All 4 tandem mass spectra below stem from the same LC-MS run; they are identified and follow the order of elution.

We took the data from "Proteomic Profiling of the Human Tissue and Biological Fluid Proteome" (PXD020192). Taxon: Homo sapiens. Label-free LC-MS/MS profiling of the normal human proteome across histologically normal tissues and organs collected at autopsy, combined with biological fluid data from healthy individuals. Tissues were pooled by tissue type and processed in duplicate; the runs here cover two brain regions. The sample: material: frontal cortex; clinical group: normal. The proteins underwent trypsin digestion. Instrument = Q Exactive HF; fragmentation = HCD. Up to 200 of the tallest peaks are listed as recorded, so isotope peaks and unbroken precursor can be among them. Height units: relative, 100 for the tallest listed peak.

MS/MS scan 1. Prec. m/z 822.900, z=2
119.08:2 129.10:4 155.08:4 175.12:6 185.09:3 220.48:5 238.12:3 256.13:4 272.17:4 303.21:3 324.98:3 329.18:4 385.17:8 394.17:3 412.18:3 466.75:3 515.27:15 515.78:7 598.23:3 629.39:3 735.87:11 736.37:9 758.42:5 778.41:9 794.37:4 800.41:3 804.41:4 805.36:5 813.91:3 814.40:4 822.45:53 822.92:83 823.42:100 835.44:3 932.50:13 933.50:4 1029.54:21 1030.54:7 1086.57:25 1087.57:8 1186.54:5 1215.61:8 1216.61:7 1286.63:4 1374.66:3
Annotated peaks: 1086.57 is y12; 1029.54 is y11; 515.27 is y11(2+); 932.50 is y10; 735.87 is y16(2+); 778.41 is y8; 736.37 is y16(2+)+i; 1087.57 is y12+i; 1215.61 is y13; 385.17 is int(PSAE); 1216.61 is y13+i; 1030.54 is y11+i; 515.78 is y11(2+)+i; 175.12 is y1; 814.40 is precursor-17(2+); 272.17 is y2; 1286.63 is y14; 155.08 is int(GP); 933.50 is y10+i; 256.13 is int(PSA); 185.09 is int(SP); 238.12 is int(PSA-18); 466.75 is y10(2+); 412.18 is b5-18; 835.44 is y9; 813.91 is precursor-18(2+)
Top hit: SSPSAEGPPGPPSGPAPR
Estimated confidence: 99%

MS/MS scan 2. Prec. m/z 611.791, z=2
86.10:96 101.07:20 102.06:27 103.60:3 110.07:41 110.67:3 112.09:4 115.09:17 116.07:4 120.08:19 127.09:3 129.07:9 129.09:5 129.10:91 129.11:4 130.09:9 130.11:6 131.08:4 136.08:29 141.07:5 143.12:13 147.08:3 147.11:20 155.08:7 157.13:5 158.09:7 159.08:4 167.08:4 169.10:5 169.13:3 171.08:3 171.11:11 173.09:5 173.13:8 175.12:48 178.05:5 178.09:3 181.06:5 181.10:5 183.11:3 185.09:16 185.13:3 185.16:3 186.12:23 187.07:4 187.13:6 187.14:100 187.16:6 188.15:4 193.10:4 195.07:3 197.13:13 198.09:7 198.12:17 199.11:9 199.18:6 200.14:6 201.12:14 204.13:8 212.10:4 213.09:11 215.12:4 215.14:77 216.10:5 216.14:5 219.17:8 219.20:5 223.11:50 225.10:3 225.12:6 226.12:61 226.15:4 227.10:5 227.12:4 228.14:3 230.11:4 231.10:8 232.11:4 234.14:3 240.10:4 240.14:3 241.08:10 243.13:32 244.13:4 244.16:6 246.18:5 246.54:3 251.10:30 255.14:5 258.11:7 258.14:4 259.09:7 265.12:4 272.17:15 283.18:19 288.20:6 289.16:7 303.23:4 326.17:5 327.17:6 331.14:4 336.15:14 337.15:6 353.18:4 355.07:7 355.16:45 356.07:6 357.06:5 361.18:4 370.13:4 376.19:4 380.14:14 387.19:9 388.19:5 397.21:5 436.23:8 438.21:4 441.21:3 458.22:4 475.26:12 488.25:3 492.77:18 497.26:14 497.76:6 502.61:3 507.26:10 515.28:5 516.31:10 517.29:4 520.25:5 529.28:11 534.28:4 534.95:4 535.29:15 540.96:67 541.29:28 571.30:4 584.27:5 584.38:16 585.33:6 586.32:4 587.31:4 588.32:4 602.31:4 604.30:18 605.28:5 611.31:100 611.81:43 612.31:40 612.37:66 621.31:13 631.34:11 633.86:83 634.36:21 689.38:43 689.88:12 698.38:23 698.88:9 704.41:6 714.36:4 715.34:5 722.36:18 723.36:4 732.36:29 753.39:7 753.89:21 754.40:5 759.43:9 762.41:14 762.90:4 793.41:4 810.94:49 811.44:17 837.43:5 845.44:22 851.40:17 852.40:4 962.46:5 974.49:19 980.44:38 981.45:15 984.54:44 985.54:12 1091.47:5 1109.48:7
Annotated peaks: 86.10 is Imm-L/I; 215.14 is a2; 175.12 is y1; 980.44 is y8; 243.13 is b2; 102.06 is Imm-E; 120.08 is Imm-F; 722.36 is y6; 851.40 is y7; 981.45 is y8+i; 621.31 is y5; 507.26 is y4; 436.23 is y3; 1109.48 is y9; 158.09 is y1-17; 289.16 is y2; 225.12 is b2-18; 216.14 is a2+i; 1091.47 is y9-18; 112.09 is Imm-R-17; 852.40 is y7+i; 723.36 is y6+i; 129.11 is Imm-R
Top hit: LEEETNAFNR
Estimated confidence: 99%

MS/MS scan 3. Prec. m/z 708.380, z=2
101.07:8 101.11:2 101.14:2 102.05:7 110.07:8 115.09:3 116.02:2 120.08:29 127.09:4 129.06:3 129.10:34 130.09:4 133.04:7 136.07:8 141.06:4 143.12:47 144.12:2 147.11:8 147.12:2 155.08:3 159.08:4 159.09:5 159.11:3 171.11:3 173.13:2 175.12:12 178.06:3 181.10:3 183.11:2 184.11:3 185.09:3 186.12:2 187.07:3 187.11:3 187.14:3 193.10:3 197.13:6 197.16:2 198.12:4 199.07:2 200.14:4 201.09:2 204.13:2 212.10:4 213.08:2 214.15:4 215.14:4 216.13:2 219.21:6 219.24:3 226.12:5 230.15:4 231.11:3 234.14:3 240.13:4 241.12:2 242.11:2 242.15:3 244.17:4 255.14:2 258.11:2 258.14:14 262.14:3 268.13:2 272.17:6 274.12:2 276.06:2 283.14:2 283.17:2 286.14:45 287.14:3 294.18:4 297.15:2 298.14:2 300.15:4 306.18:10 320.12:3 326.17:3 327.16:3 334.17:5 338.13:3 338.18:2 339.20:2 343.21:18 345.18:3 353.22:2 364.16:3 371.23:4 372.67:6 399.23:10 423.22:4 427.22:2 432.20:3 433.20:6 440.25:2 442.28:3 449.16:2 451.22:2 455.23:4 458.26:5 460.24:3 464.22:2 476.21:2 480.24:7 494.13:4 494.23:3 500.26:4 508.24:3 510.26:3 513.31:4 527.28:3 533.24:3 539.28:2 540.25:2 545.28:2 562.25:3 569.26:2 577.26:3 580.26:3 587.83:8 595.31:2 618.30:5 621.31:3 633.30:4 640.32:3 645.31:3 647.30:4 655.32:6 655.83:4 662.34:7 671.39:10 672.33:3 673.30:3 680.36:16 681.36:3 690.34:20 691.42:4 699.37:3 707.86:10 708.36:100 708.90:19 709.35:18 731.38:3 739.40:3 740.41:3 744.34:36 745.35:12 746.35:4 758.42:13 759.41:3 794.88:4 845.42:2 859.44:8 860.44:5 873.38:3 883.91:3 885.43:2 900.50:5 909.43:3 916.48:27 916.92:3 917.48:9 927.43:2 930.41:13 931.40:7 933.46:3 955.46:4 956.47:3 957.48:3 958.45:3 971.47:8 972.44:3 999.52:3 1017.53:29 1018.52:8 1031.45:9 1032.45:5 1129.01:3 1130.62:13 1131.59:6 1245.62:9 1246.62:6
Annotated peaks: 143.12 is a1; 286.14 is b2; 1017.53 is y11; 916.48 is y10; 343.21 is y3; 258.14 is a2; 1130.62 is y12; 758.42 is y8; 175.12 is y1; 399.23 is b3; 671.39 is y7; 917.48 is y10+i; 1245.62 is y13; 1246.62 is y13+i; 500.26 is b4; 371.23 is a3; 513.31 is y5; 640.32 is b6-18; 287.14 is b2+i; 171.11 is b1; 999.52 is y11-18; 740.41 is y8-18; 442.28 is y4; 699.37 is precursor-18(2+); 885.43 is b9-18; 268.13 is b2-18; 339.20 is int(AVPA); 539.28 is b5-18; 144.12 is a1+i
Top hit: (+57.02)-LDLTGTSGTAVPAR
Estimated confidence: 85%

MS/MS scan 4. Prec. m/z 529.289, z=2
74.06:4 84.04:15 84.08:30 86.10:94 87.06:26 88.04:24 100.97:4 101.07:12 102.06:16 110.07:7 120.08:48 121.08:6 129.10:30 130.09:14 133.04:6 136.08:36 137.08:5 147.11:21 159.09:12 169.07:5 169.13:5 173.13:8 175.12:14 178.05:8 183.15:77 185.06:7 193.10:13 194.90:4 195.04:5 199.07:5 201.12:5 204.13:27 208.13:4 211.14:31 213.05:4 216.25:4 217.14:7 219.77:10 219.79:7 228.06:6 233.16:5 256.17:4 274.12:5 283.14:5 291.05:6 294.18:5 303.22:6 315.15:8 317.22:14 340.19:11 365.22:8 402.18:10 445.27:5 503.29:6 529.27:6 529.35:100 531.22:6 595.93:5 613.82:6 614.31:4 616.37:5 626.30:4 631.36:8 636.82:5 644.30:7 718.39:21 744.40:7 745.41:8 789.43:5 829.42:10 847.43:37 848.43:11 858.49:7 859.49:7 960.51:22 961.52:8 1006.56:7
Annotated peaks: 86.10 is Imm-L/I; 183.15 is a2; 847.43 is y7; 211.14 is b2; 129.10 is y1-18; 84.08 is Imm-K-17; 204.13 is y2; 960.51 is y8; 718.39 is y6; 147.11 is y1; 102.06 is Imm-E; 84.04 is Imm-E-18; 130.09 is y1-17; 317.22 is y3; 101.07 is Imm-Q; 159.09 is Imm-W; 340.19 is b3; 848.43 is y7+i; 829.42 is y7-18; 631.36 is y5; 961.52 is y8+i; 315.15 is int(WQ); 274.12 is int(SW)
Top hit: PLESWQIGK
Estimated confidence: 99%